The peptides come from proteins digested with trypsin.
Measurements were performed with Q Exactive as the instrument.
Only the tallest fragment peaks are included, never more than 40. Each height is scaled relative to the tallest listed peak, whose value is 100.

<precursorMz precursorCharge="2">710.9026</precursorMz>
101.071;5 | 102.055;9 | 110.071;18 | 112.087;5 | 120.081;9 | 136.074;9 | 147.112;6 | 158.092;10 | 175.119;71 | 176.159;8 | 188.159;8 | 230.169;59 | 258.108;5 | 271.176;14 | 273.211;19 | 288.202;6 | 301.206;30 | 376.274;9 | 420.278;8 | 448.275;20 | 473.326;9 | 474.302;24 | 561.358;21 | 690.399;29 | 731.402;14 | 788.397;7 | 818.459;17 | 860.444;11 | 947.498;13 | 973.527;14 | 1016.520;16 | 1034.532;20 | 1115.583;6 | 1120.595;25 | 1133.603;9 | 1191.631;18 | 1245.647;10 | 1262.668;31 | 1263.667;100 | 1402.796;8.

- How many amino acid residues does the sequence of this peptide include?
  A total of 10 residues.

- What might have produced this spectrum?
  [+229.1629]-AFLEQESVLR, probability 0.99

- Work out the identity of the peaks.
    175.12 y1
  288.20 y2
  474.30 y4
  731.40 y6
  860.44 y7
  973.53 y8
  1120.60 y9
  301.21 b1
  448.28 b2
  561.36 b3
  690.40 b4
  818.46 b5
  947.50 b6
  1034.53 b7
  1133.60 b8
  158.09 y1-NH3
  271.18 y2-NH3
  1016.52 b7-H2O
  1115.58 b8-H2O
  273.21 a1
  420.28 a2
  258.11 int EQ
  101.07 imm(Q)
  102.06 imm(E)
  112.09 imm(R-NH3)
  120.08 imm(F)
  230.17 cleaved tag

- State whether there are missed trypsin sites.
  Count: 0.